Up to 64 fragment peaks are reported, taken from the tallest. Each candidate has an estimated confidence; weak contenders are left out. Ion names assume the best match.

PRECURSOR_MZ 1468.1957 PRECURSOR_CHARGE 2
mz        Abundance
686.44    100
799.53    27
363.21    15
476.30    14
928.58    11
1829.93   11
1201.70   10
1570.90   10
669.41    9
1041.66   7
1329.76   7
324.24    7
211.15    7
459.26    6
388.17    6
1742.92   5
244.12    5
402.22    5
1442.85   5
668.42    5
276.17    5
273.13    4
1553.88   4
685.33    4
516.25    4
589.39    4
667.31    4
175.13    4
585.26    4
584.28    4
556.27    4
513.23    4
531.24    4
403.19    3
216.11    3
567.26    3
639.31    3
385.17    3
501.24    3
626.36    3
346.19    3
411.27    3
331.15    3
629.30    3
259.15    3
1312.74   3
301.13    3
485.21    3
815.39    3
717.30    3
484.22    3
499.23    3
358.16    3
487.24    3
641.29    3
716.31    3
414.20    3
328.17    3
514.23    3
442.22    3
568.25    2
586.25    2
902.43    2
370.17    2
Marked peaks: 175.13 y1 +R | 276.17 y2 +T | 363.21 y3 +S | 476.30 y4 +L | 589.39 y5 +I | 686.44 y6 +P | 799.53 y7 +I | 928.58 y8 +E | 1041.66 y9 +L | 1201.70 y10 +C[+57.0215] | 1329.76 y11 +Q | 1442.85 y12 +L | 1570.90 y13 +Q | 1742.92 y15 +GD | 1829.93 y16 +S | 244.12 b3 +VSG | 487.24 b5 +WG | 259.15 y2-NH3 | 346.19 y3-NH3 | 668.42 y6-H2O | 669.41 y6-NH3 | 1312.74 y11-NH3 | 1553.88 y13-NH3 | 584.28 b6-NH3 | 685.33 b7-NH3 | 815.39 b8-H2O | 902.43 b9-H2O | 216.11 a3 | 402.22 a4
Candidate peptides:
* VSGWGNTMSSVSGDQLQC[+57.0215]LEIPILSTR, 99%
Modified residues: carbamidomethylation on C18 | Molecular formula: C124H203N35O43S2 | Theoretical neutral mass: 2934.4215 Da | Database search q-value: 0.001

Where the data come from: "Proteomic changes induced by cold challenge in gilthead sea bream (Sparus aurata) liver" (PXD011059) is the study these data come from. Species of origin: Sparus aurata. The study examines how liver protein abundance in juvenile gilthead sea bream changes when water temperature drops, mimicking winter conditions. Fish in recirculating aquaculture tanks were cooled from 18 °C to 11 °C over 4 weeks, then held at 11 °C for 4 more weeks. Livers were sampled at the start (t0), end of cooling (t1) and end of cold maintenance (t2), pooled in three pools of three fish per time point, and analysed by label-free shotgun proteomics with two technical replicates. Experimental condition: material: liver (pool of three fish); time: t0 (start, 18 °C); medium: experimental feed formulation; setting: recirculating aquaculture system tanks; extract: urea/thiourea/CHAPS protein extract, filter-aided tryptic digest. Protein digestion was performed with trypsin. Instrument of acquisition: Q-Tof Ultima. Low-resolution MS/MS; allow 0.5 m/z on fragment masses.